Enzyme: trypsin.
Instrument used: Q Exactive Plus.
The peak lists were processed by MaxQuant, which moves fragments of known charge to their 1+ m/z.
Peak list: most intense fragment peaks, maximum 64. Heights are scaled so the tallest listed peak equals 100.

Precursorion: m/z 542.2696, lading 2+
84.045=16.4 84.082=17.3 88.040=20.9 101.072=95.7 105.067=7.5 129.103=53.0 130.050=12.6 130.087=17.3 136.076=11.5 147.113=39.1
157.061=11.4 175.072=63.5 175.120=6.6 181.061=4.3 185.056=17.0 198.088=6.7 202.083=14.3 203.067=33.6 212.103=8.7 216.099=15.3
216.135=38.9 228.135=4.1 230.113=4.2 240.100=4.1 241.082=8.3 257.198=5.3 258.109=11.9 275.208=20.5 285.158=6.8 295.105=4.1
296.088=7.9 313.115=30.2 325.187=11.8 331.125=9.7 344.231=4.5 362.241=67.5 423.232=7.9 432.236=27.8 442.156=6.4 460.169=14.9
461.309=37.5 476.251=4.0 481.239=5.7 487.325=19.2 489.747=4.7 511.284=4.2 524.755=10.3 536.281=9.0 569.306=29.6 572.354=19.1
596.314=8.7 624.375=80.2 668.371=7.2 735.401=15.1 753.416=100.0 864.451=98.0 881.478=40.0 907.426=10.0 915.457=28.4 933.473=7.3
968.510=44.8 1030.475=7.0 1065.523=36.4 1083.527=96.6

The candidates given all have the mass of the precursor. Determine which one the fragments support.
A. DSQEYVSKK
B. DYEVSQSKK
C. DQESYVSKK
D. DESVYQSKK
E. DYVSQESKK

A. b and y ions that find a matching peak: 11 for A, 4 for B, 7 for C, 4 for D and 4 for E.

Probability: 99%
Assignments: 147.113 y1 | 275.208 y2 | 362.241 y3 | 461.309 y4 | 624.375 y5 | 753.416 y6 | 881.478 y7 | 968.510 y8 | 203.067 b2 | 331.125 b3 | 460.169 b4 | 129.103 y1-H2O | 130.087 y1-NH3 | 257.198 y2-H2O | 344.231 y3-H2O | 735.401 y6-H2O | 864.451 y7-NH3 | 432.236 y7-H2O 2+ | 185.056 b2-H2O | 313.115 b3-H2O | 442.156 b4-H2O | 88.040 a1 | 175.072 a2 | 198.088 int(SQ-H2O) | 216.099 int(SQ) | 216.135 int(SK) | 230.113 int(QE-CO) | 240.100 int(QE-H2O) | 258.109 int(QE) | 84.045 imm. E-H2O | 84.082 imm. K-NH3 | 101.072 imm. Q | 136.076 imm. Y